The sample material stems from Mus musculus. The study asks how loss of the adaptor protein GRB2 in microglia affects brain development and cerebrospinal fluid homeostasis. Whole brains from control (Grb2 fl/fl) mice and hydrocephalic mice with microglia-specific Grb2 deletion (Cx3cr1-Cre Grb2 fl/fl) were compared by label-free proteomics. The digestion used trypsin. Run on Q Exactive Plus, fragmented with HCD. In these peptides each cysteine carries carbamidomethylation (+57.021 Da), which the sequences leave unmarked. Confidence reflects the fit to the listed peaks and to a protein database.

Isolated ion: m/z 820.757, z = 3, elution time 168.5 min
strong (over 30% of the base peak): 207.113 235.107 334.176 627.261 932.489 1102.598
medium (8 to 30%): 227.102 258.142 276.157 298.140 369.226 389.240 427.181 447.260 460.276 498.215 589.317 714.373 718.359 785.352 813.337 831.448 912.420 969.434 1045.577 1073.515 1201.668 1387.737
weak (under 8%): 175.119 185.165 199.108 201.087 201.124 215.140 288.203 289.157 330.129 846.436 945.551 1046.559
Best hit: SFVIPEAEAEWVGLTLEEALEK
Est. probability: 0.99
Modified residues: none | Calculated monoisotopic mass: 2459.2472 Da | Intensity explained: 84% | Cleavages seen: 14 of 21 | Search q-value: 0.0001 | Protein match: Large ribosomal subunit protein bL28m (Mrpl28, Q9D1B9)
Peak labels:
mz,ion
199.108,int. PE-28
201.087,int. EA
207.113,a2
215.140,int. LT
227.102,int. PE
235.107,b2
258.142,y2-18
276.157,y2
298.140,int. PEA
330.129,int. EAE
334.176,b3
389.240,y3
427.181,int. PEAE
447.260,b4
460.276,y4
498.215,int. PEAEA
589.317,y5
627.261,int. PEAEAE
718.359,y6
831.448,y7
932.489,y8
1045.577,y9
1073.515,b10
1102.598,y10
1201.668,y11
1387.737,y12